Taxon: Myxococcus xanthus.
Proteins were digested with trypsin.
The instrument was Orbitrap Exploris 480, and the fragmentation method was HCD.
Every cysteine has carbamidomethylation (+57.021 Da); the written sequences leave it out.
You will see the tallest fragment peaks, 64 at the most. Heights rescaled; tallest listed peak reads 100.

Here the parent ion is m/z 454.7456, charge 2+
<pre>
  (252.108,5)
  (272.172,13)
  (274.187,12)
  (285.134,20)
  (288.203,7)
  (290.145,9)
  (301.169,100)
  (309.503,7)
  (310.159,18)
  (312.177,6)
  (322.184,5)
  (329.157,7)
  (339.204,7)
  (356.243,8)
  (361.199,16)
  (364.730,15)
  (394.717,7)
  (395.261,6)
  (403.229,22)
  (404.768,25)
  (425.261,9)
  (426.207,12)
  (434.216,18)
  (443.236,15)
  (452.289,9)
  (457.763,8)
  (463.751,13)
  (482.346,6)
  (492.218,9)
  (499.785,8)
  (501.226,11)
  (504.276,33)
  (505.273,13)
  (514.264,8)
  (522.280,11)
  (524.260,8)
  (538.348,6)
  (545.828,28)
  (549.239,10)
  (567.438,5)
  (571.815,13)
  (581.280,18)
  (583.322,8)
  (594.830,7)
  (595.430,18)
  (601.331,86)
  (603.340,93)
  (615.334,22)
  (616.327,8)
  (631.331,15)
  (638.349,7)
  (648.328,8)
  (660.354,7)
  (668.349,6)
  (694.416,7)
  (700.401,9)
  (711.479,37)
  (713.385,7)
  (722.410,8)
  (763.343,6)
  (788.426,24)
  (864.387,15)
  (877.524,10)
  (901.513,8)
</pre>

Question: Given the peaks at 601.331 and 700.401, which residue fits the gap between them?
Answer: Between the peaks lies a gap of 99.070, matching valine (V), for which the residue mass is 99.068.

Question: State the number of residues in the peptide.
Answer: It contains 8 residues.

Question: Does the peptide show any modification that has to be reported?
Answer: The answer is yes: cyclisation to pyroglutamate on the N-terminus.

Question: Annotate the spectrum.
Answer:
y5 2+ 301.169
y5 601.331
y4 504.276
y3 403.229
y2 290.145
y6 700.401
y5-H2O 583.322

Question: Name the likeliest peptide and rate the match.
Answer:
  (-17.03)-QPVPTLDR - 99%

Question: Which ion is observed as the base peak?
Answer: m/z 301.169 corresponds to y5 2+, i.e. the last 5 residues (PTLDR), charge 2+.